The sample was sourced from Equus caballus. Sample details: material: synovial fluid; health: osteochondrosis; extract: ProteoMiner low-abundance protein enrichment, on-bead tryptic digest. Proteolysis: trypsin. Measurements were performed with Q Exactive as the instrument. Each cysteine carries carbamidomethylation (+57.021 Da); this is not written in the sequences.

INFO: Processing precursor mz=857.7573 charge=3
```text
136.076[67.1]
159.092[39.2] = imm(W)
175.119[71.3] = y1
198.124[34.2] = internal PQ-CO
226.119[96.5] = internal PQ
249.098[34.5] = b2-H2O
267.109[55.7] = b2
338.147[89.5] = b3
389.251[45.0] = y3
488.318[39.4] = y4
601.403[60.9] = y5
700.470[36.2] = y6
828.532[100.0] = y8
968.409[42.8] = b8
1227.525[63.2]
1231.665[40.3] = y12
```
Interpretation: EHAVTWDEPQFSDNSGAVLVITR (prob. 90%)
Modifications: none
Formula: C113H171N31O38
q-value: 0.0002
Stretches of unproven order: E1-H2, V4-E8, P9-F11, S12-S15, G16-A17, I21-T22